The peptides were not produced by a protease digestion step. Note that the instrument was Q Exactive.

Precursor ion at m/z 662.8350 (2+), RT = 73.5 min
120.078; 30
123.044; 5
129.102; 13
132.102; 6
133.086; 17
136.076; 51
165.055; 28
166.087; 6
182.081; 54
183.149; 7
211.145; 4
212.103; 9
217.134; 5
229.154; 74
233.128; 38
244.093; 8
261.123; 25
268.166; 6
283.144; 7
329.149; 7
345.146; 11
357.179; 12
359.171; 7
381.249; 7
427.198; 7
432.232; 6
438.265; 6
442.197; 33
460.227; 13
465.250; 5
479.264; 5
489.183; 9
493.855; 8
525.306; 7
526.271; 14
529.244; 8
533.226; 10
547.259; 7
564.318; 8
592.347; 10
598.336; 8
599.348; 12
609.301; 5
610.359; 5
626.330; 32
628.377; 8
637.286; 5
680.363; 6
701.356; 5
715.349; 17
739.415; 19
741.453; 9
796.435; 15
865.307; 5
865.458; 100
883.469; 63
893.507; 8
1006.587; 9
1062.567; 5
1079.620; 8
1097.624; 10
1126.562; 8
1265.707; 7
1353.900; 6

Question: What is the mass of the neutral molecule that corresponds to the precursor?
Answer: Neutral mass: 1323.655 Da; formula: (m/z − 1.00728) × 2.

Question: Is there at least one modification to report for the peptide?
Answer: No modification to report.

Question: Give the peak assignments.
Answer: y1 at 182.081, y2 at 345.146, y3 at 442.197, b3 at 359.171, b6 at 626.330, b7 at 739.415, b8 at 796.435, b9 at 883.469, b6-NH3 at 609.301, b9-H2O at 865.458, b11-NH3 at 1126.562, a2 at 217.134, a6 at 598.336, internal PN at 212.103, internal PY-CO at 233.128, internal PY at 261.123, internal PGL at 268.166, internal PGLL at 381.249, internal PNPGL at 479.264, internal PGLLGS at 525.306, internal PNPGLL at 592.347, Imm-Y at 136.076

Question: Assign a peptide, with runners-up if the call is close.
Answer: FPNPGLLGSPYY (prob. 99%)

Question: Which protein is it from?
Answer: Paired box protein Pax-5 (PAX5, Q02548), residues 360 to 371.

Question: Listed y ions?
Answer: y1, y2 and y3.

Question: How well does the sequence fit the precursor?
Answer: That is an error of +4.2 ppm, since the calculated m/z is 662.8322.

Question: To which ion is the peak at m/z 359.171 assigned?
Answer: m/z 359.171: b3, the first 3 residues (FPN), charge 1+.